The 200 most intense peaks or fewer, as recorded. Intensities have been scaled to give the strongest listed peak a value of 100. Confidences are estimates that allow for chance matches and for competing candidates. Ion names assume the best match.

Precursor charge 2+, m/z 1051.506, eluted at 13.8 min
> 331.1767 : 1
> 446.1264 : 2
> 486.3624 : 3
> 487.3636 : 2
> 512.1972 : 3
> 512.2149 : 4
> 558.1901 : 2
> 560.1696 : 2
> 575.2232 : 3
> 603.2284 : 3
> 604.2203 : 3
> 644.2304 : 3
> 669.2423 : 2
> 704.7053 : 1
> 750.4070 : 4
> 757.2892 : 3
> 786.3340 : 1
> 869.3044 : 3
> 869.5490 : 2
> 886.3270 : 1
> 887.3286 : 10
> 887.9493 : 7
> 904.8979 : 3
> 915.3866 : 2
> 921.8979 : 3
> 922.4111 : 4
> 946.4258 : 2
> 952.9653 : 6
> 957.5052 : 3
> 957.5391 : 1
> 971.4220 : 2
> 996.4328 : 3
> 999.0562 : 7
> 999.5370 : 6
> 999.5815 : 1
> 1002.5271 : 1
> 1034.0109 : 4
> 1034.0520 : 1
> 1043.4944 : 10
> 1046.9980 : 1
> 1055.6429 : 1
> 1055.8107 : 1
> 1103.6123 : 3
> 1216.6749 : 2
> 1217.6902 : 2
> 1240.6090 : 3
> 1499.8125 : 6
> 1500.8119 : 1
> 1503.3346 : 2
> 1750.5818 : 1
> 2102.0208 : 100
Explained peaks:
2102.0208 → parent
1499.8125 → y13
750.4070 → y13++
575.2232 → a5
486.3624 → y4
869.3044 → b8-NH3
1103.6123 → y9
603.2284 → b5
757.2892 → b7
1216.6749 → y10
1500.8119 → y13 isotope
886.3270 → b8
First choice: AEQC[Carbamidomethyl]NPGELC[Carbamidomethyl]QETVLLIK
Confidence in the match: very likely, 90%
Alternative assignments: none
PTMs: carbamidomethylation on C4 and carbamidomethylation on C10; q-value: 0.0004; Source protein: Testis-expressed protein 101 (Tex101, Q9JMI7); Protein positions: 50-67; Species: Mus musculus

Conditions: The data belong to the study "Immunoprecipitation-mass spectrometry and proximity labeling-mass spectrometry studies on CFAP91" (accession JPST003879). Taxon: Mus musculus. Sample conditions: method: nanoLC-MS/MS, timsTOF Pro. Enzyme: trypsin.